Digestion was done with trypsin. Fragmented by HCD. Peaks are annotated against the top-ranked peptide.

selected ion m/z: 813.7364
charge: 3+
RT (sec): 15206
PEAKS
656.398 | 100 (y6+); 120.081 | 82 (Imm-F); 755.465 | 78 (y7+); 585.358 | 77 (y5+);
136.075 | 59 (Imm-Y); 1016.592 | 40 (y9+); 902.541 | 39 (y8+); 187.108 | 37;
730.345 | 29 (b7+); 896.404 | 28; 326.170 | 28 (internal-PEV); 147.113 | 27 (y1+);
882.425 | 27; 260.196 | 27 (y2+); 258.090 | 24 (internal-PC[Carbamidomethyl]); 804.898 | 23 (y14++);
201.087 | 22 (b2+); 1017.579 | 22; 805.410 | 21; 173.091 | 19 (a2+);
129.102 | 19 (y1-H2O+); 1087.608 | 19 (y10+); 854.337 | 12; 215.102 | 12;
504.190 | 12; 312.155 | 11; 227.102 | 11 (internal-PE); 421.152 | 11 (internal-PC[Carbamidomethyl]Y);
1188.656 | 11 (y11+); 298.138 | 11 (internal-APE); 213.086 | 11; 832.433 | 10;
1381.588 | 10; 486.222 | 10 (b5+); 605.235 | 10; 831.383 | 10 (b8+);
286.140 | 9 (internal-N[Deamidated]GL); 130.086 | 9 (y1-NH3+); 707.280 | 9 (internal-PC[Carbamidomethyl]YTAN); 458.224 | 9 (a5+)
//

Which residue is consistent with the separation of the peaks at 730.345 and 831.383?
The gap is 101.038, which matches threonine (T), residue mass 101.048.

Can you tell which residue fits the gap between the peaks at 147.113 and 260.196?
The spacing of 113.083 matches leucine or isoleucine (L/I), whose residue mass is 113.084.

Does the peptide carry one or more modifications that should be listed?
Modified: yes (deamidation on N3 and carbamidomethylation on C10).

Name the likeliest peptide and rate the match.
AEN[Deamidated]GLLMTPC[Carbamidomethyl]YTANFVAPEVLK
Conf.: 0.99

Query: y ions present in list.
y1, y2, y5, y6, y7, y8, y9, y10, y11 and y14.

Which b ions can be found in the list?
b2, b5, b7 and b8.

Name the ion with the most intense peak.
m/z 656.398 is due to y6+, that is, the last 6 residues (APEVLK), charge 1+.

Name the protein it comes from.
Ribosomal protein S6 kinase alpha-1 (RPS6KA1, Q15418), residues 566 to 587; the same sequence is also encoded elsewhere (other genes: 1).